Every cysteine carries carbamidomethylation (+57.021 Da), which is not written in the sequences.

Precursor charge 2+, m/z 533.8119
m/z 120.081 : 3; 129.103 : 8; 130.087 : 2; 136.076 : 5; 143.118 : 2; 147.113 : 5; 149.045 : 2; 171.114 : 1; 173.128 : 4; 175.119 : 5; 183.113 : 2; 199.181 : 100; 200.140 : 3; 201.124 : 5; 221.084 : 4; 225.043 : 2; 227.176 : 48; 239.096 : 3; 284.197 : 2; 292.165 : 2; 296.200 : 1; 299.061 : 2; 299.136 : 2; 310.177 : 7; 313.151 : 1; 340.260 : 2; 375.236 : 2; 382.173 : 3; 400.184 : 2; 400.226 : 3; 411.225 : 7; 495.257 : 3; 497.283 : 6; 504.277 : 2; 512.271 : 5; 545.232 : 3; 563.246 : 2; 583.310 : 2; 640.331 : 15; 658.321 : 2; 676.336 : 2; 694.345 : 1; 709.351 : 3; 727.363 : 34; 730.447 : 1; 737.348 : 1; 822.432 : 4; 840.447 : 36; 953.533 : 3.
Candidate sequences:
1. LLLSGATTYK	0.99
Modifications: none | Intensity explained: 81% | Backbone bonds with an ion: 9 of 9 | Protein match: Sphingosine 1-phosphate receptor 1 (S1PR1, P21453) | Residues: 102-111 | Precursor neutral mass: 1065.609 Da
Labelled peaks:
y1 147.113
y2 310.177
y3 411.225
y4 512.271
y5 583.310
y6 640.331
y7 727.363
y8 840.447
y9 953.533
b2 227.176
b3 340.260
y1-H2O 129.103
y1-NH3 130.087
y2-H2O 292.165
y7-H2O 709.351
y8-H2O 822.432
a2 199.181
int LS-CO 173.128
int LS-H2O 183.113
int LS 201.124
immonium Y 136.076

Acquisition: Sampled organism(s): Homo sapiens. Ion dissociation was performed by HCD.